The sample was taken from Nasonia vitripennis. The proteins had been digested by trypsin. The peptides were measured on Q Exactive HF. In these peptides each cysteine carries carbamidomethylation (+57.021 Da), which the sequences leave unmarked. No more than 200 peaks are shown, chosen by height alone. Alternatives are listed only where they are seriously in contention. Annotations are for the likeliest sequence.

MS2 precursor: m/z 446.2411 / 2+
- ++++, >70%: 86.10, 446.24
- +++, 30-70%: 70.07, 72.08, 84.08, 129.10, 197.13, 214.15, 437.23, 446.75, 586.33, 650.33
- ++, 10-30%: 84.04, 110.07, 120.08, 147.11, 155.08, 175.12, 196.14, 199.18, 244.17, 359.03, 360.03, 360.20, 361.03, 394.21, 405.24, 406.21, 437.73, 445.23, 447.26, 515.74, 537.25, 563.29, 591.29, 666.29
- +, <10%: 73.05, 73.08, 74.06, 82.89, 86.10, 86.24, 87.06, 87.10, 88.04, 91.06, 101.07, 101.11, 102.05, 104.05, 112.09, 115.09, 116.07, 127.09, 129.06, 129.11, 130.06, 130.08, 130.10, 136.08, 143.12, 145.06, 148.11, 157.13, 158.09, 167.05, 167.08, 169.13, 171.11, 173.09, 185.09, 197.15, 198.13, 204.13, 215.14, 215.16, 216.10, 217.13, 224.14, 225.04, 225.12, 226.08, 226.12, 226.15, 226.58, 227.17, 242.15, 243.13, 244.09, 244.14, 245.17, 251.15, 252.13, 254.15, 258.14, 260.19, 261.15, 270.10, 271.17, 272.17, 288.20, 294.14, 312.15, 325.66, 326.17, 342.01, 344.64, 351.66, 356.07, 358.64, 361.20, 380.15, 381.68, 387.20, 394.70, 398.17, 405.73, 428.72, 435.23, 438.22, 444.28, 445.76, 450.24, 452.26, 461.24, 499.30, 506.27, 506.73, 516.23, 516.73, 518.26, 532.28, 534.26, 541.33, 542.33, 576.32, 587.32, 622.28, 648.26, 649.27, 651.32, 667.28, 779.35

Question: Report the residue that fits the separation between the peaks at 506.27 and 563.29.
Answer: Observed 57.02, residue mass 57.02, matched to glycine (G).

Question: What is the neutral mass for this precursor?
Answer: A neutral mass of 890.468 Da follows from (m/z − 1.00728) × 2.

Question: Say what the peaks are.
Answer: 175.12 -> y1 | 288.20 -> y2 | 435.23 -> y3 | 506.27 -> y4 | 563.29 -> y5 | 650.33 -> y6 | 325.66 -> y6 2+ | 242.15 -> b2 | 158.09 -> y1-NH3 | 271.17 -> y2-NH3 | 499.30 -> y5-CH4SO | 224.14 -> b2-H2O | 225.12 -> b2-NH3 | 312.15 -> b3-NH3 | 101.07 -> a1 | 214.15 -> a2 | 437.23 -> parent-H2O 2+ | 216.10 -> internal-SGA | 258.14 -> internal-ISG | 86.10 -> L/I immonium | 104.05 -> M immonium | 112.09 -> R-NH3 immonium | 129.11 -> R immonium | 215.16 -> a2 isotope | 326.17 -> y6 2+ isotope | 437.73 -> parent-H2O 2+ isotope

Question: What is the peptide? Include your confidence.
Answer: QISGAM(ox)IR, 99%

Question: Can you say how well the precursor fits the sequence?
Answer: Expected m/z 446.2395; deviation +3.7 ppm.